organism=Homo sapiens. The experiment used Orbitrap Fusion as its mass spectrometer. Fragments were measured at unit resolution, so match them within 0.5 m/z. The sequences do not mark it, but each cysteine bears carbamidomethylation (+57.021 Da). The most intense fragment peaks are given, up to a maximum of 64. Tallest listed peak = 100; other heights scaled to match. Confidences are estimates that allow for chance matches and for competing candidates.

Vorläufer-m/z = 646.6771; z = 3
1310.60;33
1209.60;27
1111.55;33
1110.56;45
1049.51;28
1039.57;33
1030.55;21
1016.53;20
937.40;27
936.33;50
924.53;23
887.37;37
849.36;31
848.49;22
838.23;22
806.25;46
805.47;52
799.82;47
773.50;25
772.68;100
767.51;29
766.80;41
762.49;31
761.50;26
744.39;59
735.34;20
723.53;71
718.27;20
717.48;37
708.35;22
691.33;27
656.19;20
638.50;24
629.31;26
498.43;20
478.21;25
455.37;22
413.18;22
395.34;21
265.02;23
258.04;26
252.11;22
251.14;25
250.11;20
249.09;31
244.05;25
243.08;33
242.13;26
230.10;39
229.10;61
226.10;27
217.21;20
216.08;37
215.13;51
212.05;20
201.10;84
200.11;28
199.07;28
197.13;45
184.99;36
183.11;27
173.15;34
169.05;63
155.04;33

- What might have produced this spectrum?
  VEAAQETVADYQQTIK[+8.0142]K[+8.0142] [0.99]

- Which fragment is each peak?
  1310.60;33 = y11
1209.60;27 = y10
1111.55;33 = y9 13C
1110.56;45 = y9
1049.51;28 = ?
1039.57;33 = y8
1030.55;21 = ?
1016.53;20 = ?
937.40;27 = ?
936.33;50 = ?
924.53;23 = y7
887.37;37 = ?
849.36;31 = ?
848.49;22 = ?
838.23;22 = ?
806.25;46 = ?
805.47;52 = ?
799.82;47 = ?
773.50;25 = ?
772.68;100 = ?
767.51;29 = ?
766.80;41 = ?
762.49;31 = ?
761.50;26 = y6
744.39;59 = ?
735.34;20 = ?
723.53;71 = ?
718.27;20 = ?
717.48;37 = b13^2
708.35;22 = b13-18^2
691.33;27 = ?
656.19;20 = y11^2
638.50;24 = ?
629.31;26 = ?
498.43;20 = ?
478.21;25 = ?
455.37;22 = ?
413.18;22 = ?
395.34;21 = ?
265.02;23 = ?
258.04;26 = ?
252.11;22 = ?
251.14;25 = ?
250.11;20 = ?
249.09;31 = ?
244.05;25 = ?
243.08;33 = ?
242.13;26 = ?
230.10;39 = ?
229.10;61 = b2
226.10;27 = ?
217.21;20 = ?
216.08;37 = ?
215.13;51 = ?
212.05;20 = ?
201.10;84 = a2
200.11;28 = ?
199.07;28 = ?
197.13;45 = ?
184.99;36 = ?
183.11;27 = ?
173.15;34 = ?
169.05;63 = ?
155.04;33 = y1

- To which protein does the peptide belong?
  Dynactin subunit 1 (DCTN1, Q14203), residues 503 to 519.